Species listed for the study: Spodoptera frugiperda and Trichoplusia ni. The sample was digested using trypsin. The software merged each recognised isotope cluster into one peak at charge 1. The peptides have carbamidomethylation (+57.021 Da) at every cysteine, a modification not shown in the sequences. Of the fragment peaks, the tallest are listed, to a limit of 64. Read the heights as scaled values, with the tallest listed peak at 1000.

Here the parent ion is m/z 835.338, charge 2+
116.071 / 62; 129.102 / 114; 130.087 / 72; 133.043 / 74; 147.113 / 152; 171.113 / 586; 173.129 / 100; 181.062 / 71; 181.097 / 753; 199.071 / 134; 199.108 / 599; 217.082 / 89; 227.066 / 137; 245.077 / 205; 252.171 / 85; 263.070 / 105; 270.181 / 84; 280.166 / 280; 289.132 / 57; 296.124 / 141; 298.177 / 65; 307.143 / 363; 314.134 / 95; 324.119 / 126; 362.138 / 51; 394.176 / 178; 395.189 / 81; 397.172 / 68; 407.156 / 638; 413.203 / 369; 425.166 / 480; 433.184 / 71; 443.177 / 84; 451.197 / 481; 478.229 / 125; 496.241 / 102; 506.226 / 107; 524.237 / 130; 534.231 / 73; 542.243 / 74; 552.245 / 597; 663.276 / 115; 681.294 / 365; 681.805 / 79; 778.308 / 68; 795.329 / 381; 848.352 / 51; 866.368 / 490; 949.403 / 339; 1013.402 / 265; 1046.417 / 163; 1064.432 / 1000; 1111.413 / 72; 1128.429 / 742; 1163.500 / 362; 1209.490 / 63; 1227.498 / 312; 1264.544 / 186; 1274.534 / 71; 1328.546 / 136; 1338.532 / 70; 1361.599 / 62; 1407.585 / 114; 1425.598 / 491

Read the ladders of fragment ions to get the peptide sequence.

Converting the precursor at m/z 835.338 (2+) to neutral mass gives 1668.661 Da.

y ladder as read from the C-terminus, with water plus a proton (19.018) as the base:
y1 147.113: +128.095 = K
y2 307.143: +160.030 = C(+57.02)
y3 394.176: +87.033 = S
y4 451.197: +57.021 = G
y5 552.245: +101.048 = T
y6 681.294: +129.049 = E
y7 795.329: +114.035 = N
y8 866.368: +71.039 = A
y9 1013.402: +147.034 = M(+15.99)
y10 1128.429: +115.027 = D
y11 1227.498: +99.069 = V
y12 1328.546: +101.048 = T
y13 1425.598: +97.052 = P
Step from the final y ion to the whole peptide (MH+): 244.07 = maybe D + E, or M(+15.99) + P; order not shown

b ladder, read from the N-terminal end, beginning with a proton (1.007):
b2 245.077: +244.070 = maybe D + E, or M(+15.99) + P; order not shown
b4 443.177: +198.100 = maybe P + T; order not shown
b5 542.243: +99.066 = V

Partial sequence: [244.070]PTVDM[+15.9949]ANETGSCK.

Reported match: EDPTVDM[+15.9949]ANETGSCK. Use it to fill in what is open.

244.070: ED, 244.070 by calculation
Its calculated mass is 1668.661 Da, and the precursor gives 1668.661.

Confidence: near certain
What each peak is: 147.113 y1; 307.143 y2; 394.176 y3; 451.197 y4; 552.245 y5; 681.294 y6; 795.329 y7; 866.368 y8; 1013.402 y9; 1128.429 y10; 1227.498 y11; 1328.546 y12; 1425.598 y13; 245.077 b2; 443.177 b4; 542.243 b5; 129.102 y1-H2O; 130.087 y1-NH3; 289.132 y2-H2O; 433.184 y4-H2O; 534.231 y5-H2O; 663.276 y6-H2O; 778.308 y7-NH3; 848.352 y8-H2O; 949.403 y9-CH4SO; 1064.432 y10-CH4SO; 1111.413 y10-NH3; 1163.500 y11-CH4SO; 1209.490 y11-H2O; 1264.544 y12-CH4SO; 1361.599 y13-CH4SO; 1407.585 y13-H2O; 227.066 b2-H2O; 324.119 b3-H2O; 425.166 b4-H2O; 524.237 b5-H2O; 217.082 a2; 314.134 a3; 171.113 int. PT-CO; 181.097 int. PT-H2O; 199.108 int. PT; 263.070 int. DM[+15.9949]; 280.166 int. PTV-H2O; 298.177 int. PTV; 362.138 int. VDM[+15.9949]; 413.203 int. DPTV; 133.043 imm(C(cam))